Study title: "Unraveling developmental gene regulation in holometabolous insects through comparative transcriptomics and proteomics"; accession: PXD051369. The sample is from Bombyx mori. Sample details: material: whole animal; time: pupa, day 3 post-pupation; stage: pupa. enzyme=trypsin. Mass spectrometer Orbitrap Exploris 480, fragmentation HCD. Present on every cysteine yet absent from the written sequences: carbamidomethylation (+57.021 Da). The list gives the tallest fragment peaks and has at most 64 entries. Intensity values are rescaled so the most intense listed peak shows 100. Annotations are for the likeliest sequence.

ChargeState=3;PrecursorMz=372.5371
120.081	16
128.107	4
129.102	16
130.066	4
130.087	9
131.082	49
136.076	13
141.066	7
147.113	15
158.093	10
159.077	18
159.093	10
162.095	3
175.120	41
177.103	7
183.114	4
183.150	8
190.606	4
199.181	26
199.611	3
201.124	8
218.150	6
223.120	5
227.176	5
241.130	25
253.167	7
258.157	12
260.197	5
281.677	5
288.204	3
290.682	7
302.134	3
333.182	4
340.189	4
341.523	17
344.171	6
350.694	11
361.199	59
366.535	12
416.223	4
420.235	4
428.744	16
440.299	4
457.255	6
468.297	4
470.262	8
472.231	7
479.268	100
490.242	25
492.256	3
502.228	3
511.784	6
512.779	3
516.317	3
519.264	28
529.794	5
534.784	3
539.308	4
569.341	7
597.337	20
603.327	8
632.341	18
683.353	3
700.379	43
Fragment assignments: 131.082 (a2+); 141.066 (b2-H2O+); 158.093 (y1-NH3+); 159.077 (b2+); 159.093 (imm W); 175.120 (y1+); 199.611 (b4-H2O++); 258.157 (internal-TR); 340.189 (internal-PIE); 344.171 (y2-NH3+); 350.694 (y5++); 361.199 (y2+); 366.535 (precursor-H2O+++); 416.223 (b4+); 420.235 (y6-NH3++); 428.744 (y6++); 468.297 (internal-TRPI); 470.262 (y7-H2O++); 472.231 (y3-H2O+); 479.268 (y7++); 490.242 (y3+); 529.794 (y8++); 603.327 (y4+); 683.353 (y5-NH3+); 700.379 (y5+)
First choice: GTTRPIEWR (confident, 99%)
Mods: none
Intensity explained: 58%
Bond coverage: 8 of 8
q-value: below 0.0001
From protein: Aldehyde dehydrogenase domain-containing protein (692988, A0A8R2M378)
Location: 81-89
Measured neutral mass: 1114.589 Da
Stretches of unproven order: none